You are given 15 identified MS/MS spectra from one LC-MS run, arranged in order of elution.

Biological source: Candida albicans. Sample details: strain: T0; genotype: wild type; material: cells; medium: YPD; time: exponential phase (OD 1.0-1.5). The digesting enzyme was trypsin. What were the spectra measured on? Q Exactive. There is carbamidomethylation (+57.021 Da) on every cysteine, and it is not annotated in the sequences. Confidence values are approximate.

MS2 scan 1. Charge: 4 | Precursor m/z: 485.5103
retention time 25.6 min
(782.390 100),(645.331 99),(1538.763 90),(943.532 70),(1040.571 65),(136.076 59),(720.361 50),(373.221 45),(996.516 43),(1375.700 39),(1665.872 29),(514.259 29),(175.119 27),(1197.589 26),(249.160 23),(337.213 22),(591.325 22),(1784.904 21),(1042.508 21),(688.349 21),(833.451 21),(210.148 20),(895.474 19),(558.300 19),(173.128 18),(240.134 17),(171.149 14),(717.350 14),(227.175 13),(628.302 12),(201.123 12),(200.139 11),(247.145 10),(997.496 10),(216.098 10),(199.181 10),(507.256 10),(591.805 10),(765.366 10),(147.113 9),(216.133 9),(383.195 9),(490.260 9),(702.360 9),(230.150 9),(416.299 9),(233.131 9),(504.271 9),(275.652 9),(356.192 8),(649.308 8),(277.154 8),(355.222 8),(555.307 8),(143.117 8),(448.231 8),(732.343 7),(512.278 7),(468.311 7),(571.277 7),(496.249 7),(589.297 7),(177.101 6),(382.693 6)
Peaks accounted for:
  943.532 b9+
  136.076 imm(Y)
  720.361 y6+
  373.221 y3-NH3+
  996.516 y8+
  175.119 y1+
  591.325 y5+
  833.451 y7+
  717.350 b7+
  200.139 b2+
  702.360 y6-H2O+
  356.192 b4-H2O+
  555.307 y9++
  571.277 b6-H2O+
  589.297 b6+
Top candidate: AKSSSQQLIYIESNSKR (confidence 0.99)
Modified residues: none
Theoretical neutral mass: 1938.0171 Da
Explained intensity: 29%
Protein: Exosome non-catalytic core subunit (CAALFM_C101160CA, A0A1D8PCE7)
Probable second peptide in the scan: SQKYADGFM(ox)IHSGQPTR (4+), giving b2+ 216.098, b4+ 507.256, y5+ 558.300, y6+ 645.331, y7+ 782.390, y8+ 895.474, y9+ 1042.508

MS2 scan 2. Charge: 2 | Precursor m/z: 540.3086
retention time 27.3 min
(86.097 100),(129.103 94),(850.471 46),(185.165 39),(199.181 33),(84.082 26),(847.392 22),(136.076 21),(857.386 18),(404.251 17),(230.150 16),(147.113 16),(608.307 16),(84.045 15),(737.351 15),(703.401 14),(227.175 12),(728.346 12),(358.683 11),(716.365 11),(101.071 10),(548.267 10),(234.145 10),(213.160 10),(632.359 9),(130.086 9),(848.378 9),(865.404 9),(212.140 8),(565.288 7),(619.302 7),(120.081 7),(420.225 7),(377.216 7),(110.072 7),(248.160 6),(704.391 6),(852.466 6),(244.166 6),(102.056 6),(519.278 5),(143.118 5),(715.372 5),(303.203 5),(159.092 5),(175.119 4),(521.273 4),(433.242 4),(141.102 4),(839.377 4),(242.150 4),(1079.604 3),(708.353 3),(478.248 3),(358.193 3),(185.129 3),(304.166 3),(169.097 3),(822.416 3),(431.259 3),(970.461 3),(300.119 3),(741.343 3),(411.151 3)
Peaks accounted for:
  86.097 imm(L/I)
  129.103 y1-H2O+
  850.471 y8+
  84.082 imm(K-NH3)
  404.251 y4+
  230.150 b2+
  147.113 y1+
  703.401 y7+
  632.359 y6+
  130.086 y1-NH3+
  212.140 b2-H2O+
  120.081 imm(F)
  377.216 b3+
  519.278 y5+
  303.203 y3+
  1079.604 p+
Top candidate: TKFALDTGVK (confidence 0.99)
Modified residues: none
Theoretical neutral mass: 1078.6023 Da
Explained intensity: 48%
Protein: Triosephosphate isomerase (TPI1, Q9P940)
Probable second peptide in the scan: VLQESTWSK (2+), giving b2+ 213.160, y2+ 234.145, y3+ 420.225, y4+ 521.273, y5+ 608.307, y6+ 737.351, y7+ 865.404

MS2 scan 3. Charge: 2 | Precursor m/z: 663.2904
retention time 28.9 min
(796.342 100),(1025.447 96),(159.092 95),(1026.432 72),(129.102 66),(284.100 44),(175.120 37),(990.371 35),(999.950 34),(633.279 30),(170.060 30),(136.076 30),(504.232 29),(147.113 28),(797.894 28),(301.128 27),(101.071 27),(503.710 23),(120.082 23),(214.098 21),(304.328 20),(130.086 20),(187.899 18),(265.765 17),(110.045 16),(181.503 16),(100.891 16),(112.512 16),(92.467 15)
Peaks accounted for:
  796.342 y6+
  1025.447 y8+
  159.092 imm(W)
  284.100 b2-NH3+
  175.120 y1+
  633.279 y5+
  136.076 imm(Y)
  301.128 b2+
  101.071 imm(Q)
Top candidate: WNTQYEEAER (confidence 0.99)
Modified residues: none
Theoretical neutral mass: 1324.5684 Da
Explained intensity: 47%
Protein: WKF domain-containing protein (CAALFM_C307600WA, Q5ADW1)

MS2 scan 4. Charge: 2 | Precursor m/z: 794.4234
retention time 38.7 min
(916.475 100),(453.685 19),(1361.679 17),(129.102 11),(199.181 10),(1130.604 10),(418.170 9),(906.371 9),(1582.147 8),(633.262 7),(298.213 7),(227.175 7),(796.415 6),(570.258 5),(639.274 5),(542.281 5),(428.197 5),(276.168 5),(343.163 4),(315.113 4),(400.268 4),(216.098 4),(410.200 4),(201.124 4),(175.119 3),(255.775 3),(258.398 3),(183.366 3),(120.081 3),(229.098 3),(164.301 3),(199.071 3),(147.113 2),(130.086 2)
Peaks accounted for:
  916.475 y8+
  1361.679 y12+
  129.102 y1-H2O+
  199.181 a2+
  1130.604 y10+
  298.213 b3+
  227.175 b2+
  216.098 int(SQ)
  201.124 int(SL)
  147.113 y1+
  130.086 y1-NH3+
Top candidate: IIACTIPSQEQSLK (confidence 0.90)
Modified residues: only the fixed ones
Theoretical neutral mass: 1586.8338 Da
Explained intensity: 59%
Protein: Pyrroline-5-carboxylate reductase (PRO3, A0A1D8PKZ7)

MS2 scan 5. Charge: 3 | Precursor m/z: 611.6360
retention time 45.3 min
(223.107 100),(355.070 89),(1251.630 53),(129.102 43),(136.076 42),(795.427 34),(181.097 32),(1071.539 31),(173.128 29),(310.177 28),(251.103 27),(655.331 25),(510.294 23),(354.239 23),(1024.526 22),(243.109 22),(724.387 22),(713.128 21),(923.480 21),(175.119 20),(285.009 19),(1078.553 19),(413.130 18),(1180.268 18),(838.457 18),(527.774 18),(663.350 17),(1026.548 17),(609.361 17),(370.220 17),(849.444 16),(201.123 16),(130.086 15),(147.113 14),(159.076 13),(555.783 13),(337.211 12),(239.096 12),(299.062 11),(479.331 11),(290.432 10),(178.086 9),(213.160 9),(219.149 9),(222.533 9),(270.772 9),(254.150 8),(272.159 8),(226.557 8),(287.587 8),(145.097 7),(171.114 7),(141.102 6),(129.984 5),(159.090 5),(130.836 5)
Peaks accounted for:
  223.107 a2+
  129.102 y1-H2O+
  136.076 imm(Y)
  795.427 y7+
  310.177 y2+
  251.103 b2+
  510.294 y4+
  1024.526 y9+
  724.387 y6+
  923.480 y8+
  1078.553 y10-NH3+
  609.361 y5+
  130.086 y1-NH3+
  147.113 y1+
Top candidate: SYIDGTTATQADVTVYK (confidence 0.99)
Modified residues: none
Theoretical neutral mass: 1831.8840 Da
Explained intensity: 37%
Protein: Translation elongation factor 1 subunit beta (EFB1, A0A1D8PM35)

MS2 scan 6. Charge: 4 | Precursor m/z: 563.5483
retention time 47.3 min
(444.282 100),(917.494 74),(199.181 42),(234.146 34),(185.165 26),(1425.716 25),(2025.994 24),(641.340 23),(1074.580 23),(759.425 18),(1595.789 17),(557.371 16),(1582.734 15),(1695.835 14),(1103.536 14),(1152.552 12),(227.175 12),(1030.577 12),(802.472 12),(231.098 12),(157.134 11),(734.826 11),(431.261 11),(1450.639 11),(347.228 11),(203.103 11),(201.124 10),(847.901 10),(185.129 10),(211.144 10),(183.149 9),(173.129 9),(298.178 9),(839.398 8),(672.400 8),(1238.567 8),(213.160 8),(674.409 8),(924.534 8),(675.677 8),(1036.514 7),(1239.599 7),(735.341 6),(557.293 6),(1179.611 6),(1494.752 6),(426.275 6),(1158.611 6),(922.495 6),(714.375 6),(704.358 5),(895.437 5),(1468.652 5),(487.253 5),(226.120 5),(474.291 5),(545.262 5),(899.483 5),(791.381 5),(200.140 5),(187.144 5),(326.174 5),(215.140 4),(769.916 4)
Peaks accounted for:
  444.282 y4+
  199.181 a2+
  234.146 y2+
  759.425 y7+
  1595.789 y14+
  557.371 y5+
  1152.552 y10+
  227.175 b2+
  347.228 y3+
  847.901 b15++
  298.178 int(PLS)
  839.398 b15-NH3++
  672.400 y6+
  675.677 y18+++
  426.275 y4-H2O+
  922.495 y8+
  895.437 b16-H2O++
  326.174 int(DIP)
Top candidate: LLTEAKDLSKDDYSDIPLSK (confidence 0.99)
Modified residues: none
Theoretical neutral mass: 2250.1631 Da
Explained intensity: 39%
Protein: Small ribosomal subunit protein mS35 (CAALFM_C103280WA, Q5AI30)

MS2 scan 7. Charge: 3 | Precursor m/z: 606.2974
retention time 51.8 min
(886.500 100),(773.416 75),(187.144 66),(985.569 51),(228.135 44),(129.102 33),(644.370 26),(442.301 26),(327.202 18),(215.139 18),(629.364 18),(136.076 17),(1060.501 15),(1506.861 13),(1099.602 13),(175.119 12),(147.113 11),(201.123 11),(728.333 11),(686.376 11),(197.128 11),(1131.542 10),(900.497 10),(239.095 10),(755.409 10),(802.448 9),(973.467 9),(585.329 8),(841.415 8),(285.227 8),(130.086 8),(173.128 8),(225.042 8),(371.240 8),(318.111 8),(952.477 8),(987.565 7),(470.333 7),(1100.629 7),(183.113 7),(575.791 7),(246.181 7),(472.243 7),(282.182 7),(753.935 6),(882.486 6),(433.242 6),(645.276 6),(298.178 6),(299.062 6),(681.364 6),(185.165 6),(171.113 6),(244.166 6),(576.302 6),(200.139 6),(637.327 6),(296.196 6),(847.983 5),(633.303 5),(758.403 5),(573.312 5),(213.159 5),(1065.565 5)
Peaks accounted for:
  129.102 a2+
  136.076 imm(Y)
  1060.501 b11+
  147.113 y1+
  1131.542 y10+
  973.467 y8+
  130.086 y1-NH3+
Top candidate: VGIAMDVASSEFYKDGK (confidence 0.90)
Modified residues: none
Theoretical neutral mass: 1815.8713 Da
Explained intensity: 12%
Protein: Enolase 1 (ENO1, P30575)
Probable second peptide in the scan: INVLEQELVR (2+), giving y1+ 175.119, b2+ 228.135, b3+ 327.202, y5+ 644.370, y6+ 773.416, y7+ 886.500, y8+ 985.569

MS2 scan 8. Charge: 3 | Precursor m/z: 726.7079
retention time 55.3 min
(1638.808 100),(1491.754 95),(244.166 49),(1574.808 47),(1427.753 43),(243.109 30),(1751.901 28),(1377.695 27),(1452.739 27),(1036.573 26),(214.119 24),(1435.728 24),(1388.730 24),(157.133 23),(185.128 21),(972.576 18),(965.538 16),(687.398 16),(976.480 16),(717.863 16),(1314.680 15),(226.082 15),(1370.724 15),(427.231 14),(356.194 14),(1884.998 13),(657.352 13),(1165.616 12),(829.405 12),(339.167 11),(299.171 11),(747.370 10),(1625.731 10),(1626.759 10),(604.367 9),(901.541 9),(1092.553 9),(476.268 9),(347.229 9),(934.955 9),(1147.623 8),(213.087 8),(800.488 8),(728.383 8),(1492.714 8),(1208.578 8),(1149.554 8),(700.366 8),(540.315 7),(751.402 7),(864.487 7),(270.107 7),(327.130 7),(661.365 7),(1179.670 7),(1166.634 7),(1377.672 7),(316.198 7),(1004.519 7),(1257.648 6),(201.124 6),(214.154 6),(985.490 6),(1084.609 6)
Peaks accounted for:
  1638.808 y15+
  1574.808 y15-CH4SO+
  243.109 int(NQ)
  1751.901 y16+
  1377.695 y12+
  1036.573 y9+
  157.133 a2+
  185.128 b2+
  972.576 y9-CH4SO+
  965.538 y8+
  717.863 y13++
  1370.724 y13-CH4SO+
  427.231 b4+
  356.194 int(LNQ)
  1165.616 y10+
  299.171 b3+
  604.367 y5+
  901.541 y8-CH4SO+
  476.268 y4+
  347.229 y3+
  213.087 int(PD)
  800.488 y7-CH4SO+
  540.315 b5+
  751.402 y6+
  864.487 y7+
  270.107 int(GPD)
  327.130 int(GGPD)
  201.124 int(SI)
Top candidate: ALNQLFGGPDEATLM(ox)KESIK (confidence 0.99)
Modified residues: oxidation on M15
Theoretical neutral mass: 2177.1038 Da
Explained intensity: 48%
Protein: Hsp70 nucleotide exchange factor FES1 (FES1, Q59NN8)
Probable second peptide in the scan: GGVVSAVCHGPAIFENLNDPK (3+), giving b3+ 214.119, y2+ 244.166, y6+ 700.366, y7+ 829.405, y8+ 976.480, y11+ 1257.648

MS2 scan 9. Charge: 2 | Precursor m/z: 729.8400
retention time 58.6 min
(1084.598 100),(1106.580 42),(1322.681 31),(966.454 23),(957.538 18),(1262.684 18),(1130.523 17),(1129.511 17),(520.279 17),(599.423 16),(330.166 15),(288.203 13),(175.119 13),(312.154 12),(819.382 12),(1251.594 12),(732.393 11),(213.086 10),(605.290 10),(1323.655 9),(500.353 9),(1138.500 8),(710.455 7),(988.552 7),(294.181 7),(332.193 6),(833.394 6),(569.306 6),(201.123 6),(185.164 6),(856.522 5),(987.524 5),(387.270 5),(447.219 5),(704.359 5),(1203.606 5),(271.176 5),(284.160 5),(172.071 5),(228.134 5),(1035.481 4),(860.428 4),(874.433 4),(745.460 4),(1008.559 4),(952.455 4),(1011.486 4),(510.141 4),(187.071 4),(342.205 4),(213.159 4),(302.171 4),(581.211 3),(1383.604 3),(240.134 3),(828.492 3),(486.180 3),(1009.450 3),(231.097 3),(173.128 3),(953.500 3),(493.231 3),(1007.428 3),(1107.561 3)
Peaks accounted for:
  966.454 y9+
  1130.523 y10+ isotope
  1129.511 y10+
  330.166 b3+
  312.154 b3-H2O+
  819.382 y8+
  213.086 b2-H2O+
  605.290 y6+
  332.193 y3+
  447.219 y4+
  704.359 y7+
  302.171 a3+
  231.097 b2+
  493.231 b4+
Top candidate: (ac)-STVYFDVSADGQK (confidence 0.99)
Modified residues: acetylation on the N-terminus
Theoretical neutral mass: 1457.6674 Da
Explained intensity: 23%
Protein: Peptidyl-prolyl cis-trans isomerase (CYP1, P22011)

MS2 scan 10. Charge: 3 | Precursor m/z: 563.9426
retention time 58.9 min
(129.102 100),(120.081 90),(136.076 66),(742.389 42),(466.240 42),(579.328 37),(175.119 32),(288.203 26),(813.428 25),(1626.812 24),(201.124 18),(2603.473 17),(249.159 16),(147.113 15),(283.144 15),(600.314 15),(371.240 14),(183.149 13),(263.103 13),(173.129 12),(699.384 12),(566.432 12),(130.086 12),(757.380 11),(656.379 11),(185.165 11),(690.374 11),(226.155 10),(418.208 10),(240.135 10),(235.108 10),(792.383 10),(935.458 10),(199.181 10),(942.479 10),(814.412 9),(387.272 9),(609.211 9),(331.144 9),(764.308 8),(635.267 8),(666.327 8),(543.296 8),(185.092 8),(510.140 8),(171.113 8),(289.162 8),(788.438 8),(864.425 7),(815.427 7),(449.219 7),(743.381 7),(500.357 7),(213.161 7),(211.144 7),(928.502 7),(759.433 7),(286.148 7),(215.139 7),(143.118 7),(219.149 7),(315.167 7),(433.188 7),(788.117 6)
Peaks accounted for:
  136.076 imm(Y)
  742.389 y5+
  466.240 y3+
  579.328 y4+
  175.119 y1+
  813.428 y6+
  249.159 a2+
  764.308 b6+
  635.267 b5+
  449.219 y3-NH3+
  286.148 y2-NH3+
Top candidate: YIDNEELAYIYQR (confidence 0.99)
Modified residues: none
Theoretical neutral mass: 1688.8046 Da
Explained intensity: 29%
Protein: Ubiquinone biosynthesis protein COQ4, mitochondrial (COQ4, Q5AI44)

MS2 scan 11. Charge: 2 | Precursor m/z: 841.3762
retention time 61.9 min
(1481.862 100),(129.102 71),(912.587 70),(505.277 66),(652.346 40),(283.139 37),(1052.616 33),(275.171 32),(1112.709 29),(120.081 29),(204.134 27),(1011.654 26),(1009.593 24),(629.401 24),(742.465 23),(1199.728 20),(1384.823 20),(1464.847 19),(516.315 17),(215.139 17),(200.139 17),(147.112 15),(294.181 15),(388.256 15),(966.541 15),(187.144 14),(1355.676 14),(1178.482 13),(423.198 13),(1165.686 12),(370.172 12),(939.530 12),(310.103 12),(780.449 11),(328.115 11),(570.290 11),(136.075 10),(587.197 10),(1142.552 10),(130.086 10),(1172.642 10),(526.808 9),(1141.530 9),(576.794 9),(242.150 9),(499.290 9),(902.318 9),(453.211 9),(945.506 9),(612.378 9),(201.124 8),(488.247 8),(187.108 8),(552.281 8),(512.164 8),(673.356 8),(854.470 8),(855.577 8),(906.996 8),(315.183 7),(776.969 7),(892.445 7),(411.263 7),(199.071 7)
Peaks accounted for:
  129.102 y1-H2O+
  505.277 y4+
  652.346 y5+
  120.081 imm(F)
  147.112 y1+
  294.181 y2+
  310.103 b3-H2O+
  780.449 y6+
  328.115 b3+
  587.197 b6+
  130.086 y1-NH3+
  576.794 y9++
  902.318 b8+
  488.247 y4-NH3+
  512.164 b5-H2O+
  199.071 b2+
Top candidate: (pyro)-QSESDGEWKFPNFK (confidence 0.99)
Modified residues: cyclisation to pyroglutamate on the N-terminus
Theoretical neutral mass: 1680.7420 Da
Explained intensity: 28%
Protein: Large ribosomal subunit protein mL46 (CAALFM_C500820WA, Q59X93)

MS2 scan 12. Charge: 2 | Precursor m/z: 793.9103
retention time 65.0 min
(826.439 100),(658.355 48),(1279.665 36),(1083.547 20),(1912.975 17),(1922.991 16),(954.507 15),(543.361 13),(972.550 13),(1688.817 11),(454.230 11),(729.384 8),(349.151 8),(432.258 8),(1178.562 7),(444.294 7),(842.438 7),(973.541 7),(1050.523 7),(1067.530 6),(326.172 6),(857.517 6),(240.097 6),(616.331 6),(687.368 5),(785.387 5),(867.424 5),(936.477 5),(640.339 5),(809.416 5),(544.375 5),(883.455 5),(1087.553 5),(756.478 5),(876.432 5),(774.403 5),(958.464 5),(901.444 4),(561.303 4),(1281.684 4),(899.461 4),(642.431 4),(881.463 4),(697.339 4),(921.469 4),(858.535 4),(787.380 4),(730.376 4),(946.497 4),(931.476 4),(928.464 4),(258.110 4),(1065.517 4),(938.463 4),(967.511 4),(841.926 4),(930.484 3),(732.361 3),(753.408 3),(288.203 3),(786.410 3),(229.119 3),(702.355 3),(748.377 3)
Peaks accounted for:
  826.439 b7+
  1083.547 b9+
  954.507 b8+
  842.438 y7-H2O+
  973.541 y8+
  785.387 p-NH3++
  936.477 b8-H2O+
  809.416 b7-NH3+
  1065.517 b9-H2O+
Top candidate: DDINRIVQENDKK (confidence 0.90)
Modified residues: none
Theoretical neutral mass: 1585.8060 Da
Explained intensity: 30%
Protein: 2'-phosphotransferase (TPT1, Q5A7N4)
Probable second peptide in the scan: TKASEVASFEQVDVSATFPVEQPAPESGLR (4+), giving y2+ 288.203, y4+ 432.258, y5+ 561.303, b6+ 616.331, y6+ 658.355, b7+ 687.368, y7+ 729.384, b8+ 774.403, b9+ 921.469, b11+ 1178.562, y12+ 1279.665

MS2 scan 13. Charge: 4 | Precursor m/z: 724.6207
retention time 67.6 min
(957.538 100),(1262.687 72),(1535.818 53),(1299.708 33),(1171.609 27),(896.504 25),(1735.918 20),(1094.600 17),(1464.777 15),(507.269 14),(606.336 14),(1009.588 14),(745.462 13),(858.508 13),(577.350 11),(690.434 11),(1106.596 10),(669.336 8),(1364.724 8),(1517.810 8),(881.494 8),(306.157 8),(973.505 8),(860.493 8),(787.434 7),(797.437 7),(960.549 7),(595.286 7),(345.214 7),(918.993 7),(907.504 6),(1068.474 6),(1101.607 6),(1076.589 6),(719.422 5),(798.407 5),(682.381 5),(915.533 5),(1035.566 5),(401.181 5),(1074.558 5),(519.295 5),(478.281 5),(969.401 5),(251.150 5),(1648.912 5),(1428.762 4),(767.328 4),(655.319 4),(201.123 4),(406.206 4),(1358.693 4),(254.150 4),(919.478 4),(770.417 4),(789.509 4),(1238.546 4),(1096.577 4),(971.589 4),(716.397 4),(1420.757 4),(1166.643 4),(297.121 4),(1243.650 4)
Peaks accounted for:
  507.269 y4+
  606.336 y5+
  577.350 b6+
  690.434 b7+
  1106.596 y10+
  907.504 y8+
  719.422 y6+
  1035.566 y9+
  478.281 b5+
  1358.693 y12+
  789.509 b8+
  1243.650 y11+
Top candidate: LGAVHVIVQDENYVDHAQSTLVANFR (confidence 0.90)
Modified residues: none
Theoretical neutral mass: 2894.4675 Da
Explained intensity: 13%
Protein: Aspartate aminotransferase (AAT22, A0A1D8PL85)

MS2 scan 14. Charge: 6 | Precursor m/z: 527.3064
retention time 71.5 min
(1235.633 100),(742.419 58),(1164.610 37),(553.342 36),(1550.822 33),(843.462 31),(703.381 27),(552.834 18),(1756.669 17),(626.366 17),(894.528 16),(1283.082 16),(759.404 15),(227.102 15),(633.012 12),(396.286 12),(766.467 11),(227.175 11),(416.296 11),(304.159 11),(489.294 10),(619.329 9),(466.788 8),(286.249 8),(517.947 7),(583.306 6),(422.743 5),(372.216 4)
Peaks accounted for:
  552.834 y9++
  626.366 y10++
  894.528 y7+
  766.467 y6+
  227.175 b2+
  416.296 y3+
  489.294 y12+++
Top candidate: LIPEVIGREIEKSTQTIFPLQNVHIRK (confidence 0.90)
Modified residues: none
Theoretical neutral mass: 3157.7976 Da
Explained intensity: 17%
Protein: Small ribosomal subunit protein eS1 (RPS1, P40910)

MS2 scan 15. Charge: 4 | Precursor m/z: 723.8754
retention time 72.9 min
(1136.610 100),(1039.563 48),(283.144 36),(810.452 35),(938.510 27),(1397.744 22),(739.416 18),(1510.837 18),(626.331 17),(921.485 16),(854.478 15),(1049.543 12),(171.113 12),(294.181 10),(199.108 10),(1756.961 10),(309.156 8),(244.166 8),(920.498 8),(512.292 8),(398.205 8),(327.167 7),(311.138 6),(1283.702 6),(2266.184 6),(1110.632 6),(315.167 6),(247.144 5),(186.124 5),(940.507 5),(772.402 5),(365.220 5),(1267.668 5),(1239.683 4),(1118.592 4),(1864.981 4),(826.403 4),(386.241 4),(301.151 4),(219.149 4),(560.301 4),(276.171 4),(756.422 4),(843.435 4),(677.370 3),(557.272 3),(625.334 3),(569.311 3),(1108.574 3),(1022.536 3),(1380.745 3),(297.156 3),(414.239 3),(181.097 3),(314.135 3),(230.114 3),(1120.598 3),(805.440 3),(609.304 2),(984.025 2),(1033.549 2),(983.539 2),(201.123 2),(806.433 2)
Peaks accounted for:
  1397.744 b14+
  294.181 y2+
  1267.668 y10+
  1864.981 y16+
  276.171 y2-H2O+
  677.370 y5+
  625.334 y10-H2O++
  1108.574 b21++
  1380.745 y11+
  983.539 y17++
  806.433 y6+
Top candidate: VSPTDQGELTGALKDLGFEKEHVFKF (confidence 0.90)
Modified residues: none
Theoretical neutral mass: 2891.4705 Da
Explained intensity: 10%
Protein: NADH-cytochrome b5 reductase 2 (MCR1, Q59M70)